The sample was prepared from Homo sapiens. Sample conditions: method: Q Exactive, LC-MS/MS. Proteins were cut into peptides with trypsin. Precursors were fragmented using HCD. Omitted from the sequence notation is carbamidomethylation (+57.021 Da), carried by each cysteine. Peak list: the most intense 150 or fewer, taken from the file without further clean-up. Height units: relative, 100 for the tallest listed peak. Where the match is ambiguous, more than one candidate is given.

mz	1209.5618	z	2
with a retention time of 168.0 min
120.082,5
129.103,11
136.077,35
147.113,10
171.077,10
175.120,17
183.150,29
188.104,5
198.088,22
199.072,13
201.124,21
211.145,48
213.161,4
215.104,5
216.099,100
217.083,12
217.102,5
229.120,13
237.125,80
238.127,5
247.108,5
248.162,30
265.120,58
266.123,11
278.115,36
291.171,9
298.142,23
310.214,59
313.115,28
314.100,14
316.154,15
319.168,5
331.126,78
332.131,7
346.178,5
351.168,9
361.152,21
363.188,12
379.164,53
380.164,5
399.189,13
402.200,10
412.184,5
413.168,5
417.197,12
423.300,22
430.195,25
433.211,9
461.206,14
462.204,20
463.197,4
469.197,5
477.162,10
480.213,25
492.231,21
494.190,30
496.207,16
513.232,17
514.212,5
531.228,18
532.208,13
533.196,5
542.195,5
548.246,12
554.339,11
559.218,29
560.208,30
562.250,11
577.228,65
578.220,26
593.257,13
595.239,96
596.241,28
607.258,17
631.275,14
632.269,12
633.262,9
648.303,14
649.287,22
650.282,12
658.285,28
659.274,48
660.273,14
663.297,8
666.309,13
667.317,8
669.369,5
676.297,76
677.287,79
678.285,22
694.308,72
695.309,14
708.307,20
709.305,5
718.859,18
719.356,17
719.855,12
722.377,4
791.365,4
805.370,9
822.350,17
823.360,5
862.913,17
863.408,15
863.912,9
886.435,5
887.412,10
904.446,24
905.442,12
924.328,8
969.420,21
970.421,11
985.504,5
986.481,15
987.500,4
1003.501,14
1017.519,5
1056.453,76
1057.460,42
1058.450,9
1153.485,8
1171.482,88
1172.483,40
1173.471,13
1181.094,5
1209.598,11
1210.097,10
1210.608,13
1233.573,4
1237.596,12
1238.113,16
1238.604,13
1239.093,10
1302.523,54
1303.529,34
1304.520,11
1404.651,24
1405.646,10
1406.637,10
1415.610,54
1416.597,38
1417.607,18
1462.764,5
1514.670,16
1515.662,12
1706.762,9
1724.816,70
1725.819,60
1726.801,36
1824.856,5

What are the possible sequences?
TYNTDVPLVLMN[+0.9840]SFNTDEDTK
Confidence: almost certain, 99%

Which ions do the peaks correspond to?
{"120.082": "imm(F)", "129.103": "y1-H2O", "136.077": "imm(Y)", "147.113": "y1", "183.150": "int PL-CO", "188.104": "int NT-CO", "198.088": "int NT-H2O", "199.072": "int TD-H2O", "211.145": "int PL", "213.161": "int LV", "215.104": "int DV", "216.099": "int NT", "217.083": "int TD", "217.102": "int NT iso1", "237.125": "a2", "238.127": "a2 iso1", "247.108": "b2-H2O", "248.162": "y2", "265.120": "b2", "266.123": "b2 iso1", "278.115": "int YN", "298.142": "int TDV-H2O", "310.214": "int VPL", "313.115": "int NTD-H2O", "316.154": "int TDV", "331.126": "int NTD", "332.131": "int NTD iso1", "351.168": "a3", "361.152": "b3-H2O", "363.188": "y3", "379.164": "b3", "380.164": "b3 iso1", "423.300": "int PLVL", "430.195": "int NTDV", "462.204": "b4-H2O", "480.213": "b4", "492.231": "y4", "494.190": "int YNTD", "554.339": "int PLVLM", "577.228": "b5-H2O", "595.239": "b5", "596.241": "b5 iso1", "607.258": "y5", "666.309": "a6", "667.317": "a6 iso1", "669.369": "int PLVLMN[+0.9840]", "676.297": "b6-H2O", "677.287": "b6-NH3", "678.285": "b6-NH3 iso1", "694.308": "b6", "695.309": "b6 iso1", "708.307": "y6", "709.305": "y6 iso1", "791.365": "b7", "805.370": "y14-H2O²⁺", "822.350": "y7", "823.360": "y7 iso1", "862.913": "y15²⁺", "863.408": "y15²⁺ iso1", "863.912": "y15²⁺ iso2", "886.435": "b8-H2O", "887.412": "b8-NH3", "904.446": "b8", "905.442": "b8 iso1", "969.420": "y8", "970.421": "y8 iso1", "985.504": "b9-H2O", "986.481": "b9-NH3", "1056.453": "y9", "1057.460": "y9 iso1", "1171.482": "y10", "1172.483": "y10 iso1", "1302.523": "y11", "1303.529": "y11 iso1", "1415.610": "y12", "1514.670": "y13", "1515.662": "y13 iso1", "1724.816": "y15", "1725.819": "y15 iso1"}